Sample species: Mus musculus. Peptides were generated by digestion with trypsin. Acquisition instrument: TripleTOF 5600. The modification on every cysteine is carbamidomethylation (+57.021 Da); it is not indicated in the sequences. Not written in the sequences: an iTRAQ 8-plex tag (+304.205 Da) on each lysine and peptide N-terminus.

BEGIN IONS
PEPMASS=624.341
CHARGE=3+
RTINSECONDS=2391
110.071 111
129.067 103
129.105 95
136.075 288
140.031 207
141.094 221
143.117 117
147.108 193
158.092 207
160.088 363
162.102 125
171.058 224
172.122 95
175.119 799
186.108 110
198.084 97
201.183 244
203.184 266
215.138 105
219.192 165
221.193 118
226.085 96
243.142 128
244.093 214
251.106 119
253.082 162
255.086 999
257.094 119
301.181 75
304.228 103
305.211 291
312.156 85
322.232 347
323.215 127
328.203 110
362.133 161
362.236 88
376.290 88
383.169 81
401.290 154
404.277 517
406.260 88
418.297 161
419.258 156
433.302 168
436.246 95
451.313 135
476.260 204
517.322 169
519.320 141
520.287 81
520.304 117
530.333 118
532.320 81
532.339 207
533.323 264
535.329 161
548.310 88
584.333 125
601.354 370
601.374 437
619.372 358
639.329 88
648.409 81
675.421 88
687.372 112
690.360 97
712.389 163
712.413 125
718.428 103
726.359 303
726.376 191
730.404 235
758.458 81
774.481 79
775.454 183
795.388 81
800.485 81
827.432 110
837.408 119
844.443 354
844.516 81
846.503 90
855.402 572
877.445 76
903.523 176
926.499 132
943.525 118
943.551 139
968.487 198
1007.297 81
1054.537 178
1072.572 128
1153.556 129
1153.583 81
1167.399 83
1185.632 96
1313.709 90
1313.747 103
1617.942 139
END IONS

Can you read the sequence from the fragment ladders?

With a charge of 3+, the precursor at m/z 624.341 amounts to 1870.001 Da as a neutral molecule.

In the y series, reading runs from the C-terminus and begins at water plus a proton (19.018):
y1 175.119: +156.101 = R
y 476.260: +301.141 = an unresolved gap
y 639.329: +163.069 = Y
y 726.359: +87.030 = S
y 855.402: +129.043 = E
y 968.487: +113.085 = L/I
y 1153.556: +185.069 = possibly A + N, or G + Q (order not shown)
Between the last y ion and the whole peptide (MH+): 717.45 = an unresolved gap

Series: b; read from: N-terminus; start: a proton (1.007):
b1 404.277: +403.270 = V with the terminal +304.21
b2 532.339: +128.062 = Q
b3 619.372: +87.033 = S
b4 718.428: +99.056 = V
b5 775.454: +57.026 = G
b6 903.523: +128.069 = Q

Putting the steps together: VQSVGQLESY<301.141>R. This is not a full sequence. Each L may be isoleucine.

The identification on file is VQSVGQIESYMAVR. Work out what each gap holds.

301.141 = MAV (calculated 301.146)
Total: 1869.993 Da calculated, 1870.001 Da from the precursor.

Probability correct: 0.90
Marked peaks:
- 175.119: y1+
- 476.260: y4+
- 639.329: y5+
- 726.359: y6+
- 855.402: y7+
- 968.487: y8+
- 1153.556: y10+
- 404.277: b1+
- 532.339: b2+
- 619.372: b3+
- 718.428: b4+
- 775.454: b5+
- 903.523: b6+
- 158.092: y1-NH3+
- 328.203: y3-NH3+
- 837.408: y7-H2O+
- 601.354: b3-H2O+
- 376.290: a1+
- 136.075: Y immonium
- 305.211: whole tag